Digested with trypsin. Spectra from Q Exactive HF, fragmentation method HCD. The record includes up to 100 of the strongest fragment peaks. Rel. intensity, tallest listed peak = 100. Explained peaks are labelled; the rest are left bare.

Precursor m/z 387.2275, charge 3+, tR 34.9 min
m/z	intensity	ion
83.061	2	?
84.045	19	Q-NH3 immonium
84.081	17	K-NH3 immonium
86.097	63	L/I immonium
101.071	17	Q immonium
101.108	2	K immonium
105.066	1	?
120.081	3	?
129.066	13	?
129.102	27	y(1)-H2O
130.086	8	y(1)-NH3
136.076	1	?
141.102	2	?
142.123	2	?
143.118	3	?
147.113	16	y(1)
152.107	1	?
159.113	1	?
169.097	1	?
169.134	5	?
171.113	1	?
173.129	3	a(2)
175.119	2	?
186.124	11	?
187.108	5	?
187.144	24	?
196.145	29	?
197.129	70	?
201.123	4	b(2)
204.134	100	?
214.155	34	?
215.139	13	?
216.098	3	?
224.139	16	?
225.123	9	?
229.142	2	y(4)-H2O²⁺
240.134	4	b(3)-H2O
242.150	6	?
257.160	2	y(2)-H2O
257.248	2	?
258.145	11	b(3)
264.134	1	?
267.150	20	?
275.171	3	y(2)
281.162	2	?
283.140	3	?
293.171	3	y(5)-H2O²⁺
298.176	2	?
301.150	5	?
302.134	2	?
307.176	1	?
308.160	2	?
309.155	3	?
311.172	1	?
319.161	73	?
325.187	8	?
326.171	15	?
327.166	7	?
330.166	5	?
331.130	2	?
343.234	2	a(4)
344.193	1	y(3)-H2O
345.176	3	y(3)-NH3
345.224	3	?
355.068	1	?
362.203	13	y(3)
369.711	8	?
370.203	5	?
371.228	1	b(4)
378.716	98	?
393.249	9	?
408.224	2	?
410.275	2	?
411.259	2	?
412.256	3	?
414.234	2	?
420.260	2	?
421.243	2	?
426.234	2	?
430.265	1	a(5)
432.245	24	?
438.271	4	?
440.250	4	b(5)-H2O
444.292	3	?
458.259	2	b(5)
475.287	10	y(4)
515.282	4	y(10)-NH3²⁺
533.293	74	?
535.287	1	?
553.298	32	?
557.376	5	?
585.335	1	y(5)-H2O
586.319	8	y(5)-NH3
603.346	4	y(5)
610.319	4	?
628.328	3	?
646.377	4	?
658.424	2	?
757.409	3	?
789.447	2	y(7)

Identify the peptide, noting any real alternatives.
LSGLSVQISQK (very high)

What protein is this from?
Large ribosomal subunit protein bL9 (rplI, Q0K9E8), residues 72 to 82.

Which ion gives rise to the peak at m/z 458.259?
The peak at m/z 458.259 is b(5): the first 5 residues (LSGLS), charge 1+.

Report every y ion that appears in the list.
y1, y2, y3, y4, y5 and y7.

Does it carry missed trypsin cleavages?
No missed sites.